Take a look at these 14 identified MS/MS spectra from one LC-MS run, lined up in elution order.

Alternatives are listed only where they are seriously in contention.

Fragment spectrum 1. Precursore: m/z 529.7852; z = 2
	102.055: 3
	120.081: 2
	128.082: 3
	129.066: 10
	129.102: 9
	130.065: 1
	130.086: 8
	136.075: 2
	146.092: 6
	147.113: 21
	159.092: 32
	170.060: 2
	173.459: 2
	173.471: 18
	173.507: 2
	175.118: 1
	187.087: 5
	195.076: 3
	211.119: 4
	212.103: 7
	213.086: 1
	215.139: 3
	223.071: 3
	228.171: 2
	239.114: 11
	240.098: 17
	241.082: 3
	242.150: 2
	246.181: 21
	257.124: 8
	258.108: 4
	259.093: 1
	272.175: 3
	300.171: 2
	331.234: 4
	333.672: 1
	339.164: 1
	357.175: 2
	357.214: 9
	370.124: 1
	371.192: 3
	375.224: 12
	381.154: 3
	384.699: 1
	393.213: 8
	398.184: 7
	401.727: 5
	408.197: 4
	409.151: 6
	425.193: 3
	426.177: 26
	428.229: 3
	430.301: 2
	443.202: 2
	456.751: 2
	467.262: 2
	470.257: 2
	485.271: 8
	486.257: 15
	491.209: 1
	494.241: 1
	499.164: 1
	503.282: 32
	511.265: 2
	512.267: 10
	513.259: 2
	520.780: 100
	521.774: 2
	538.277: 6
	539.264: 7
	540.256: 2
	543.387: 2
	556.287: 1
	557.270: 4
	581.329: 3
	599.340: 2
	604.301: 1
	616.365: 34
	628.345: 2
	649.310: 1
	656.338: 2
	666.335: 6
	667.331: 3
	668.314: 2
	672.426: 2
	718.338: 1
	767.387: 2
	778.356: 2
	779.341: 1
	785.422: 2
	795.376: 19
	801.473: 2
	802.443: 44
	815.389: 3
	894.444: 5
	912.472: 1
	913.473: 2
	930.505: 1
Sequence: QQWLQEVK (confident)
PTMs: none
Measured neutral mass: 1057.556 Da
Fragment annotation:
| m/z | ion |
|---|---|
| 102.06 | Imm-E |
| 129.10 | y1-H2O |
| 130.09 | y1-NH3 |
| 147.11 | y1 |
| 159.09 | Imm-W |
| 228.17 | y2-H2O |
| 239.11 | b2-H2O |
| 240.10 | b2-NH3 |
| 242.15 | int(LQ) |
| 246.18 | y2 |
| 257.12 | b2 |
| 258.11 | int(QE) |
| 300.17 | y5-NH3^2 |
| 339.16 | int(QEV-H2O) |
| 357.18 | int(QEV) |
| 357.21 | y3-H2O |
| 371.19 | int(LQE) |
| 375.22 | y3 |
| 393.21 | y6-NH3^2 |
| 401.73 | y6^2 |
| 425.19 | b3-H2O |
| 426.18 | b3-NH3 |
| 428.23 | int(QWL) |
| 443.20 | b3 |
| 456.75 | y7-H2O^2 |
| 470.26 | int(LQEV) |
| 485.27 | y4-H2O |
| 486.26 | y4-NH3 |
| 503.28 | y4 |
| 520.78 | parent-H2O^2 |
| 538.28 | b4-H2O |
| 539.26 | b4-NH3 |
| 556.29 | b4 |
| 557.27 | int(WLQE) |
| 599.34 | y5-NH3 |
| 616.37 | y5 |
| 666.34 | b5-H2O |
| 785.42 | y6-NH3 |
| 795.38 | b6-H2O |
| 802.44 | y6 |
| 894.44 | b7-H2O |
| 913.47 | y7-NH3 |
| 930.51 | y7 |

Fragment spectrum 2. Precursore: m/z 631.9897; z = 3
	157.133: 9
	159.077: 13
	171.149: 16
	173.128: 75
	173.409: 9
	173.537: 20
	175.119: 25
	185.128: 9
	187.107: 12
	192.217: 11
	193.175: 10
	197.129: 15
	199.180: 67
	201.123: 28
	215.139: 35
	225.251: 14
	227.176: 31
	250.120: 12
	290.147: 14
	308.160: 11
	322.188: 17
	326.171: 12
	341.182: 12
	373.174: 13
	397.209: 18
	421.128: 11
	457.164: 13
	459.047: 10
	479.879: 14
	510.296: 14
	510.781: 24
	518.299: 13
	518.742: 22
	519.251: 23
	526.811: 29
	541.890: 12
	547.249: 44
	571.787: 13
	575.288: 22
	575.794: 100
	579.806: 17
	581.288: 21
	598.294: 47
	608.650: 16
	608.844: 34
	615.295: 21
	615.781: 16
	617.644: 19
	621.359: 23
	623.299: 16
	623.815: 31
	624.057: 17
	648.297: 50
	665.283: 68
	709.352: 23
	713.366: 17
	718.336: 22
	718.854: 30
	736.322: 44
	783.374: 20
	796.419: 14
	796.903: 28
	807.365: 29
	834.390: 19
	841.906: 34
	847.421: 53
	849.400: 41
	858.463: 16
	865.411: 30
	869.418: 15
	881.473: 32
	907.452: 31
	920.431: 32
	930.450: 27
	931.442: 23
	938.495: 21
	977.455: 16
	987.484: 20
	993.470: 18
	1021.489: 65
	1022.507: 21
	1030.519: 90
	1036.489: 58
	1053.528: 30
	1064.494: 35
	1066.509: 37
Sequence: SLTGVDYKPVSVTGAEDR (confident)
PTMs: none
Measured neutral mass: 1892.947 Da
Fragment annotation:
| m/z | ion |
|---|---|
| 173.13 | a2 |
| 175.12 | y1 |
| 201.12 | b2 |
| 290.15 | y2 |
| 341.18 | b4-H2O |
| 373.17 | int(TGVD) |
| 547.25 | y5 |
| 579.81 | y11^2 |
| 648.30 | y6 |
| 718.34 | b7-H2O |
| 718.85 | y13^2 |
| 796.90 | y15^2 |
| 834.39 | y8 |
| 847.42 | y16^2 |
| 1030.52 | y10 |

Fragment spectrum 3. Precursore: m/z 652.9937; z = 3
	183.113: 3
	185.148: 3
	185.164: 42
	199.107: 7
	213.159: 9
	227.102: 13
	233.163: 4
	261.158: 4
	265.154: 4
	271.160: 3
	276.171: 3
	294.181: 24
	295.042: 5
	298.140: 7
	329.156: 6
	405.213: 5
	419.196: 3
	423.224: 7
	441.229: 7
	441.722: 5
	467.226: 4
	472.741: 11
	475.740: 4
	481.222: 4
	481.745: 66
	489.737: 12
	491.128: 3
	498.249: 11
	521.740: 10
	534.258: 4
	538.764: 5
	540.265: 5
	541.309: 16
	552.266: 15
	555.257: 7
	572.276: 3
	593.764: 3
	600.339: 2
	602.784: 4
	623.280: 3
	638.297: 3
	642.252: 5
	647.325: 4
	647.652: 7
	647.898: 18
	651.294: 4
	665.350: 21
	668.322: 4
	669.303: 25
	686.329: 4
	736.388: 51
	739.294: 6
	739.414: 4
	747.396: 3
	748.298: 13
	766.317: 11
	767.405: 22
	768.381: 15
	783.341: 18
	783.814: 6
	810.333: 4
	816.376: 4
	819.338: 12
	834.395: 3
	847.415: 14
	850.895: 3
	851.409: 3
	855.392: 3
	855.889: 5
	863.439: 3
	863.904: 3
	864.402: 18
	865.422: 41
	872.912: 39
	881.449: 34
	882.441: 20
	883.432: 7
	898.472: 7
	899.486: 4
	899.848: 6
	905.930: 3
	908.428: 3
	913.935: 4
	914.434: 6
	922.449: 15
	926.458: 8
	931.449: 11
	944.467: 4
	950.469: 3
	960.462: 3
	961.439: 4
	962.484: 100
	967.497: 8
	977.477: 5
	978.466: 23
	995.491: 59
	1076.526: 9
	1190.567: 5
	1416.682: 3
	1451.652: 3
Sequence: LVGRDPENNPEALEEFK (confident)
PTMs: none
Measured neutral mass: 1955.959 Da
Fragment annotation:
| m/z | ion |
|---|---|
| 185.16 | a2 |
| 199.11 | int(PE-CO) |
| 213.16 | b2 |
| 227.10 | int(PE) |
| 271.16 | b5^2 |
| 276.17 | y2-H2O |
| 294.18 | y2 |
| 298.14 | int(PEA) |
| 329.16 | int(GRD) |
| 405.21 | y3-H2O |
| 423.22 | y3 |
| 441.23 | b8^2 |
| 472.74 | y8-H2O^2 |
| 481.75 | y8^2 |
| 489.74 | b9-NH3^2 |
| 498.25 | b9^2 |
| 534.26 | y4-H2O |
| 538.76 | y9^2 |
| 540.27 | int(PEALE) |
| 541.31 | b5 |
| 552.27 | y4 |
| 602.78 | b11-NH3^2 |
| 638.30 | b12-NH3^2 |
| 647.33 | parent-NH3^3 |
| 665.35 | y5 |
| 736.39 | y6 |
| 739.41 | a7 |
| 767.41 | b7 |
| 847.42 | y7-H2O |
| 863.44 | b8-H2O |
| 863.90 | y15-H2O^2 |
| 864.40 | y15-NH3^2 |
| 865.42 | y7 |
| 872.91 | y15^2 |
| 881.45 | b8 |
| 905.93 | b16^2 |
| 913.94 | y16-NH3^2 |
| 914.43 | y16-NH3^2 isotope |
| 922.45 | y16^2 |
| 944.47 | y8-H2O |
| 962.48 | y8 |
| 967.50 | a9 |
| 977.48 | b9-H2O |
| 978.47 | b9-NH3 |
| 995.49 | b9 |
| 1076.53 | y9 |
| 1190.57 | y10 |

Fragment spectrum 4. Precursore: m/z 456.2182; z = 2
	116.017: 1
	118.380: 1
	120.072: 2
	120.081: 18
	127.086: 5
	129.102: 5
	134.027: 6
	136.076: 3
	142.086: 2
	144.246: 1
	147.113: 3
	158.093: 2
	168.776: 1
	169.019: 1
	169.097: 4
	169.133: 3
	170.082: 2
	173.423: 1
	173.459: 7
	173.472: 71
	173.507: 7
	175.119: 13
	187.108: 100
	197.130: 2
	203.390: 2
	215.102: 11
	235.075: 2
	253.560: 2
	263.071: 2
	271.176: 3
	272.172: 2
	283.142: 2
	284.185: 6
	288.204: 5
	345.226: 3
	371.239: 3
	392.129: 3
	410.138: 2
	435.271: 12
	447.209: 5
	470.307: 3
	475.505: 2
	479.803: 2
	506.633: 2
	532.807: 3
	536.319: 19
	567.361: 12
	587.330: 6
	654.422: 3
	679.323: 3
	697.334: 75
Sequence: DVC[+58.0055]TFLR (confident)
PTMs: carboxymethylation on C3
Measured neutral mass: 910.422 Da
Fragment annotation:
| m/z | ion |
|---|---|
| 120.08 | Imm-F |
| 158.09 | y1-NH3 |
| 175.12 | y1 |
| 187.11 | a2 |
| 215.10 | b2 |
| 235.08 | int(C[+58.0055]T-CO) |
| 263.07 | int(C[+58.0055]T) |
| 271.18 | y2-NH3 |
| 288.20 | y2 |
| 392.13 | int(C[+58.0055]TF-H2O) |
| 410.14 | int(C[+58.0055]TF) |
| 435.27 | y3 |
| 447.21 | parent-H2O^2 |
| 536.32 | y4 |
| 679.32 | y5-H2O |
| 697.33 | y5 |

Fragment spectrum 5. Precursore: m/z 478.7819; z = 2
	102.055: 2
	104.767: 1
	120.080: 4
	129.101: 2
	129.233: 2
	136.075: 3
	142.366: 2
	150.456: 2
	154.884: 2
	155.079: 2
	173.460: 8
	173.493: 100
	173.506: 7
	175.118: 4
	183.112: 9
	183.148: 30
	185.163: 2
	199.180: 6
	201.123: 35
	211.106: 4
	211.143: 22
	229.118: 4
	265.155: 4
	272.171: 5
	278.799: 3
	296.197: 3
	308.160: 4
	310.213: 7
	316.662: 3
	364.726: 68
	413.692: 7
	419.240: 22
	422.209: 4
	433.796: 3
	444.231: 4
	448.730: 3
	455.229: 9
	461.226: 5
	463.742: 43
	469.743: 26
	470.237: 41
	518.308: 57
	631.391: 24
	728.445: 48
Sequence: EVPLVFPR (confident)
PTMs: none
Measured neutral mass: 955.549 Da
Fragment annotation:
| m/z | ion |
|---|---|
| 102.06 | a1 |
| 120.08 | Imm-F |
| 175.12 | y1 |
| 183.15 | int(PL-CO) |
| 201.12 | a2 |
| 211.11 | b2-H2O |
| 211.14 | int(PL) |
| 229.12 | b2 |
| 272.17 | y2 |
| 308.16 | b3-H2O |
| 310.21 | int(VPL) |
| 364.73 | y6^2 |
| 419.24 | y3 |
| 518.31 | y4 |
| 631.39 | y5 |
| 728.45 | y6 |

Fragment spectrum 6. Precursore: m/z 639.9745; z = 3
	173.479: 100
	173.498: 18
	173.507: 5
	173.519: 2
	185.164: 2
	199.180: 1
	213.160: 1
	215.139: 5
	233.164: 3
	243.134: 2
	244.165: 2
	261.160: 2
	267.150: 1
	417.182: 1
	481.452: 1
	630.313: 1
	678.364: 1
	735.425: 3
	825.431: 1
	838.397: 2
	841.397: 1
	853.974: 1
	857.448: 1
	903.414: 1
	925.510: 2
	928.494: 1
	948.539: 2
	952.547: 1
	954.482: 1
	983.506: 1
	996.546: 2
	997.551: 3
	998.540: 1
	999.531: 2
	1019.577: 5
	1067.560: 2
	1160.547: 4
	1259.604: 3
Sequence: IEGDMIVC[+58.0055]AAYAHELPK (probable)
PTMs: carboxymethylation on C8
Measured neutral mass: 1916.902 Da
Fragment annotation:
| m/z | ion |
|---|---|
| 215.14 | a2 |
| 243.13 | b2 |
| 244.17 | y2 |
| 630.31 | y11^2 |
| 838.40 | y15^2 |
| 857.45 | y7 |
| 928.49 | y8 |
| 999.53 | y9 |
| 1160.55 | y10 |
| 1259.60 | y11 |

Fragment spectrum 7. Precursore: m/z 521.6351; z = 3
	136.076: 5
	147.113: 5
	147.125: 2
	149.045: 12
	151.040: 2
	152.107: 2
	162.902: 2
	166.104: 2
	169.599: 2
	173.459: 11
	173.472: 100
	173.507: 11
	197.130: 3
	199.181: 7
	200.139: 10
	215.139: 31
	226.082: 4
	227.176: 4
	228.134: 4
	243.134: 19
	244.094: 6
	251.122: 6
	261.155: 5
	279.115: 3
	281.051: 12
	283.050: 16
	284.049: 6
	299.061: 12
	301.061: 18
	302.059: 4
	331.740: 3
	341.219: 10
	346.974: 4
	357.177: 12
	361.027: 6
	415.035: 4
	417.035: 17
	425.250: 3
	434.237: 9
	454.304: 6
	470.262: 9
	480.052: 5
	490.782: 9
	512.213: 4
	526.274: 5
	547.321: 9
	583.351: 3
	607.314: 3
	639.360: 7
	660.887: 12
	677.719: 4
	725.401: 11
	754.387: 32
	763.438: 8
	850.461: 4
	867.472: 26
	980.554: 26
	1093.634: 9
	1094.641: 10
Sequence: LENLLLLDLQHNK (confident)
PTMs: none
Measured neutral mass: 1561.883 Da
Fragment annotation:
| m/z | ion |
|---|---|
| 147.11 | y1 |
| 199.18 | int(LL-CO) |
| 200.14 | int(NL-CO) |
| 215.14 | a2 |
| 226.08 | int(EN-H2O) |
| 227.18 | int(LL) |
| 228.13 | int(NL) |
| 243.13 | b2 |
| 244.09 | int(EN) |
| 261.16 | y2 |
| 341.22 | int(NLL) |
| 357.18 | b3 |
| 434.24 | y7^2 |
| 454.30 | int(NLLL) |
| 470.26 | b4 |
| 490.78 | y8^2 |
| 526.27 | y4 |
| 547.32 | y9^2 |
| 583.35 | b5 |
| 639.36 | y5 |
| 660.89 | y11^2 |
| 725.40 | y12^2 |
| 754.39 | y6 |
| 867.47 | y7 |
| 980.55 | y8 |
| 1093.63 | y9 |
| 1094.64 | y9 isotope |

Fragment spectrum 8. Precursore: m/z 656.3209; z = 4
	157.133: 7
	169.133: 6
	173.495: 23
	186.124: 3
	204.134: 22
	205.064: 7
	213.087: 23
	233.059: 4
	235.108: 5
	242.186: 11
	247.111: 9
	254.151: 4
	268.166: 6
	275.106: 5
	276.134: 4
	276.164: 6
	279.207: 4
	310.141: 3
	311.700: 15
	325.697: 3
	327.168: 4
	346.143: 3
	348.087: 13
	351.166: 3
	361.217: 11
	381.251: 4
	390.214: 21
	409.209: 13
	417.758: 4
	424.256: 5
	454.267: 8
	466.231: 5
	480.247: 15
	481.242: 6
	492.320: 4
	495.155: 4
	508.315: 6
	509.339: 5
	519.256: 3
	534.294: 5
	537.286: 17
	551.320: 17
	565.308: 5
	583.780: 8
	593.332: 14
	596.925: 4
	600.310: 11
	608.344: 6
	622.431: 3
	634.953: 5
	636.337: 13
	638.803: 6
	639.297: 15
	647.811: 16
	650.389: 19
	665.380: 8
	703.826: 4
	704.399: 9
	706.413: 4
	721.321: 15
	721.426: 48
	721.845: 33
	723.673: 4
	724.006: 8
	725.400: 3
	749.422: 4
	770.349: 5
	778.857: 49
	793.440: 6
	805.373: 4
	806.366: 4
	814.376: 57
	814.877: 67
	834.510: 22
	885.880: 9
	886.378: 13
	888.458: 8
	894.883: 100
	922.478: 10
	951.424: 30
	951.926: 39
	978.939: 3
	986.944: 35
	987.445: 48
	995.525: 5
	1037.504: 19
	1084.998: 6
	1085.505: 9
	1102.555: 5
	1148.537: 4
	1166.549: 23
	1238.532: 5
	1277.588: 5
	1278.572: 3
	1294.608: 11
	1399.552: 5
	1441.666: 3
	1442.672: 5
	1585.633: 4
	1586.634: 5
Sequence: LKPDPVALC[+58.0055]ADFQEDEQKFWGK (confident)
PTMs: carboxymethylation on C9
Measured neutral mass: 2621.254 Da
Fragment annotation:
| m/z | ion |
|---|---|
| 186.12 | y2-H2O |
| 204.13 | y2 |
| 205.06 | int(C[+58.0055]A-CO) |
| 213.09 | int(PD) |
| 233.06 | int(C[+58.0055]A) |
| 242.19 | b2 |
| 247.11 | int(LC[+58.0055]-CO) |
| 268.17 | int(PVA) |
| 275.11 | int(LC[+58.0055]) |
| 276.13 | int(FQ) |
| 276.16 | b5^2 |
| 310.14 | int(PDP) |
| 325.70 | b6^2 |
| 346.14 | int(ALC[+58.0055]) |
| 348.09 | int(C[+58.0055]AD) |
| 361.22 | b7^2 |
| 381.25 | int(PVAL) |
| 390.21 | y3 |
| 409.21 | int(PDPV) |
| 417.76 | b8^2 |
| 454.27 | b4 |
| 480.25 | int(PDPVA) |
| 495.16 | int(C[+58.0055]ADF) |
| 519.26 | y8^2 |
| 534.29 | b5-NH3 |
| 537.29 | y4 |
| 551.32 | b5 |
| 583.78 | y9^2 |
| 593.33 | int(PDPVAL) |
| 596.93 | y14^3 |
| 638.80 | y10-H2O^2 |
| 639.30 | y10-NH3^2 |
| 647.81 | y10^2 |
| 650.39 | b6 |
| 665.38 | y5 |
| 704.40 | b7-NH3 |
| 721.43 | b7 |
| 723.67 | y18^3 |
| 724.01 | y18^3 isotope |
| 770.35 | y12-NH3^2 |
| 778.86 | y12^2 |
| 793.44 | y6 |
| 805.37 | y13-H2O^2 |
| 814.38 | y13^2 |
| 814.88 | y13^2 isotope |
| 834.51 | b8 |
| 885.88 | y14-H2O^2 |
| 886.38 | y14-NH3^2 |
| 894.88 | y14^2 |
| 922.48 | y7 |
| 951.42 | y15^2 |
| 951.93 | y15^2 isotope |
| 986.94 | y16^2 |
| 987.45 | y16^2 isotope |
| 995.53 | b9 |
| 1037.50 | y8 |
| 1085.00 | y18^2 |
| 1085.51 | y18^2 isotope |
| 1148.54 | y9-H2O |
| 1166.55 | y9 |
| 1277.59 | y10-NH3 |
| 1294.61 | y10 |
| 1441.67 | y11 |
| 1442.67 | y11 isotope |

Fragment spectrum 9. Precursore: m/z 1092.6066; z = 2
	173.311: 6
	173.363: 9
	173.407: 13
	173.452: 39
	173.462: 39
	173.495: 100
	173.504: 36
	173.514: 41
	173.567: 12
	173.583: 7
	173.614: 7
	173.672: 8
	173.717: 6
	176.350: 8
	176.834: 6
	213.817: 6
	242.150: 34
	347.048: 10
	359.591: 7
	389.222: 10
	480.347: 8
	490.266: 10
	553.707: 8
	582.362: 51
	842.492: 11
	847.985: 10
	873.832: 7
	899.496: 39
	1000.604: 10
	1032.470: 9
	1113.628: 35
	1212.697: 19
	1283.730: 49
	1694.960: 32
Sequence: LQFTPNSIAVTLGPYPPGLAK (probable)
PTMs: none
Measured neutral mass: 2183.199 Da
Fragment annotation:
| m/z | ion |
|---|---|
| 242.15 | b2 |
| 389.22 | b3 |
| 490.27 | b4 |
| 582.36 | y6 |
| 842.49 | y8 |
| 847.99 | y17^2 |
| 899.50 | y9 |
| 1113.63 | y11 |
| 1212.70 | y12 |
| 1283.73 | y13 |
| 1694.96 | y17 |

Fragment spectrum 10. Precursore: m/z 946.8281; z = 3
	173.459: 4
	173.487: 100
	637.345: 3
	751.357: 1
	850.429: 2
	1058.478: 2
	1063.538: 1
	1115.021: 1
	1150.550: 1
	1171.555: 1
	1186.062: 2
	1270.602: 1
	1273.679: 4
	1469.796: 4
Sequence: LSDALAVEDEQVVPVPLNVVESSSSVR (probable)
PTMs: none
Measured neutral mass: 2837.462 Da
Fragment annotation:
| m/z | ion |
|---|---|
| 637.35 | y12^2 |
| 751.36 | y7 |
| 850.43 | y8 |
| 1063.54 | y10 |
| 1171.56 | b11 |
| 1270.60 | b12 |
| 1273.68 | y12 |
| 1469.80 | y14 |

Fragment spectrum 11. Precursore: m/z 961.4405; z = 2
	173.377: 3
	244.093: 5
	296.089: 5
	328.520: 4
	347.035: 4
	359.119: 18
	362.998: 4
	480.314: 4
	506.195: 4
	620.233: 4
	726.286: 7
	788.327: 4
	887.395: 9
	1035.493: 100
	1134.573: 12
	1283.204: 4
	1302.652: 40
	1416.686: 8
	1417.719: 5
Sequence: DQDFNPAVPLVENFC[+58.0055]R (probable)
PTMs: carboxymethylation on C15
Measured neutral mass: 1920.866 Da
Fragment annotation:
| m/z | ion |
|---|---|
| 244.09 | b2 |
| 359.12 | b3 |
| 506.20 | b4 |
| 620.23 | b5 |
| 726.29 | y5 |
| 788.33 | b7 |
| 887.40 | b8 |
| 1035.49 | y8 |
| 1134.57 | y9 |
| 1302.65 | y11 |
| 1416.69 | y12 |

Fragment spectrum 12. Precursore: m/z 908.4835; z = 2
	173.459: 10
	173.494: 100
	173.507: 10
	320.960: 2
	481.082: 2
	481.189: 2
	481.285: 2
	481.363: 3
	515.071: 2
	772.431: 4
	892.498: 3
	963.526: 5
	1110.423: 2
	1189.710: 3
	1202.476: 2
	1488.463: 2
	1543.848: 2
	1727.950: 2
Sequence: GSQPAGELLASFELIQR (probable)
PTMs: none
Measured neutral mass: 1814.952 Da
Fragment annotation:
| m/z | ion |
|---|---|
| 772.43 | y14^2 |
| 892.50 | y7 |
| 963.53 | y8 |
| 1189.71 | y10 |
| 1543.85 | y14 |

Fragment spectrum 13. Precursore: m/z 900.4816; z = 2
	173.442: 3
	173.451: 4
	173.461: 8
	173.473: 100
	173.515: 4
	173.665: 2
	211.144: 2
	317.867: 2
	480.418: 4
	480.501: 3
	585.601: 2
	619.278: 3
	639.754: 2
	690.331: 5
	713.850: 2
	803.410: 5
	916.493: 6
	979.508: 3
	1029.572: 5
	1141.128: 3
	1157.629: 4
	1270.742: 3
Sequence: LEDTALQILLAC[+58.0055]PVSR (probable)
PTMs: carboxymethylation on C12
Measured neutral mass: 1798.949 Da
Fragment annotation:
| m/z | ion |
|---|---|
| 619.28 | y5 |
| 690.33 | y6 |
| 803.41 | y7 |
| 916.49 | y8 |
| 1029.57 | y9 |
| 1157.63 | y10 |
| 1270.74 | y11 |

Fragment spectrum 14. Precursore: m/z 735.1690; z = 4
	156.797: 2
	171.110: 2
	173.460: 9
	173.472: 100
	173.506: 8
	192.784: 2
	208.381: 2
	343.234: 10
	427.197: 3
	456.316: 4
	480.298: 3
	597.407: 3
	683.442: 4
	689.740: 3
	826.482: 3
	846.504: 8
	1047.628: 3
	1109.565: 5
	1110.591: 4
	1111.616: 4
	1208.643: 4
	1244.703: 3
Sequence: AVDQSVLLLKPEAELSPTTVYNLLPVK (probable)
PTMs: none
Measured neutral mass: 2936.647 Da
Fragment annotation:
| m/z | ion |
|---|---|
| 171.11 | b2 |
| 343.23 | y3 |
| 456.32 | y4 |
| 683.44 | y6 |
| 826.48 | b8 |
| 846.50 | y7 |
| 1244.70 | y11 |

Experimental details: Species: Sus scrofa. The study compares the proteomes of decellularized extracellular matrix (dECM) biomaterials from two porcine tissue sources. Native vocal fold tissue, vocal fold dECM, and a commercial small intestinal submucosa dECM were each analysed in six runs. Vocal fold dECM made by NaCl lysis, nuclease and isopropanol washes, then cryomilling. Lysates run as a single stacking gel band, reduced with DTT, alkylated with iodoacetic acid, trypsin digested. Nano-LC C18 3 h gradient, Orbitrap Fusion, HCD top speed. Experimental condition: material: vocal fold; treatment: native (not decellularized). The digestion used trypsin. Instrument | Orbitrap Fusion.